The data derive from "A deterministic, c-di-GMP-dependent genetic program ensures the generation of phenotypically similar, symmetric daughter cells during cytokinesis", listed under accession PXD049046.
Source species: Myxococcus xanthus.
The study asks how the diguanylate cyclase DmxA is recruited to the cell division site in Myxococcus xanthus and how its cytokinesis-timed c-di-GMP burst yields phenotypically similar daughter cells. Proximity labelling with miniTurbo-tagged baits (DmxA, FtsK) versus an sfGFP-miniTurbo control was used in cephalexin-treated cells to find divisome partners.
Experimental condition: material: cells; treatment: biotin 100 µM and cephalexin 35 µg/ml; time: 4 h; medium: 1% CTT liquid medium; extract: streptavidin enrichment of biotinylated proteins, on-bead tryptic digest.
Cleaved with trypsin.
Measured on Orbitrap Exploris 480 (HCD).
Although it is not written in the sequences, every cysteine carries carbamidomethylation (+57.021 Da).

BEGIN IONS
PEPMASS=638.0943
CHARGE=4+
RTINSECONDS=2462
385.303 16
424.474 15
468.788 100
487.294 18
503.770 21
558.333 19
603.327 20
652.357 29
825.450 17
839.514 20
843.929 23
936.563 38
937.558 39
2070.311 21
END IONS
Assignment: GAAPSGTTAVLSALESAEPPALAALQR [toss-up, 60%]
Ion assignments: {"468.79": "y9 2+", "487.29": "y4", "558.33": "y5", "603.33": "y12-H2O 2+", "839.51": "y8", "936.56": "y9", "937.56": "y9 isotope"}